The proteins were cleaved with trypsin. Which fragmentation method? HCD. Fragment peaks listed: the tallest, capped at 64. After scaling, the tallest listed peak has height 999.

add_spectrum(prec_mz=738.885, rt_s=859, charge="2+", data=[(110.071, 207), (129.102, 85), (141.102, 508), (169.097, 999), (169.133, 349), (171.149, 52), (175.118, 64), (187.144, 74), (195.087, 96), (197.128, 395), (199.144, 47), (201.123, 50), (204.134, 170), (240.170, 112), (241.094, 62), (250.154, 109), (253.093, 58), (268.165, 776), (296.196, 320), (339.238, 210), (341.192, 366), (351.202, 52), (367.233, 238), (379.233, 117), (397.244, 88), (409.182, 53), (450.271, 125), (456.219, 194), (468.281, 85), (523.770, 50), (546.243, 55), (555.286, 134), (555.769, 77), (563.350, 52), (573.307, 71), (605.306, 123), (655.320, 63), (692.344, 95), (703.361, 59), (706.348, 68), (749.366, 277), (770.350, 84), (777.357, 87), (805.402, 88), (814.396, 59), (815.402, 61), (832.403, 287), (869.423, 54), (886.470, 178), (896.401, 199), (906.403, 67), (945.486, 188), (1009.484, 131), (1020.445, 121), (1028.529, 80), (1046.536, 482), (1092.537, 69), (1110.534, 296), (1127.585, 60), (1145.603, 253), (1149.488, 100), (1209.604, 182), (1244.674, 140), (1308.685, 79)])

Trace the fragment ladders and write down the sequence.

The 2+ precursor ion, m/z 738.885, has neutral mass 1475.755 Da.

The y-ion series, read from the C-terminus, with a start of 19.018 (water plus a proton):
y2 204.134: +185.116 = a gap, perhaps G + K
y3 341.192: +137.058 = H
y4 456.219: +115.027 = D
y5 555.286: +99.067 = V
y6 692.344: +137.058 = H
y7 749.366: +57.022 = G
y8 896.401: +147.035 = M(+15.99)
y9 1009.484: +113.083 = L/I
y10 1110.534: +101.050 = T
y11 1209.604: +99.070 = V
End of the y ladder to MH+: 267.16 = a gap, not read here

b series, N-terminal residue first, counted from a proton (1.007):
b2 169.097: +168.090 = a gap, perhaps A + P
b3 268.165: +99.068 = V
b4 367.233: +99.068 = V
b5 468.281: +101.048 = T

The steps fix (168.090 Da)VVTLM[Oxidation]GHVDH(185.116 Da), where a mass stands for residues that they leave open. Each L may be isoleucine.

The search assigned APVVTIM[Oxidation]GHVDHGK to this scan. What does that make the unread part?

AP accounts for the 168.090 gap (calc. 168.090).
GK accounts for the 185.116 gap (calc. 185.116).
Its calculated mass is 1475.755 Da, and the precursor gives 1475.755.

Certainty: 99%
Labelled peaks: 169.10 is b2; 268.17 is b3; 141.10 is a2; 1046.54 is y10-CH4SO; 197.13 is int PV; 341.19 is y3; 169.13 is int PV-CO; 296.20 is int PVV; 1110.53 is y10; 832.40 is y8-CH4SO; 749.37 is y7; 1145.60 is y11-CH4SO; 367.23 is b4; 339.24 is a4; 110.07 is immonium H; 896.40 is y8; 456.22 is y4; 945.49 is y9-CH4SO; 1209.60 is y11; 204.13 is y2; 1244.67 is y12-CH4SO; 555.29 is y5; 1009.48 is y9; 450.27 is b5-H2O; 605.31 is y11^2+; 240.17 is a3; 250.15 is b3-H2O; 195.09 is int GH; 692.34 is y6; 397.24 is int PVVT; 129.10 is y1-H2O; 468.28 is b5; 555.77 is y10^2+; 573.31 is y11-CH4SO^2+; 703.36 is y13^2+; 253.09 is int DH; 409.18 is int GHVD; 171.15 is int VV-CO; 563.35 is b6-H2O; 523.77 is y10-CH4SO^2+; 201.12 is int VT; 199.14 is int VV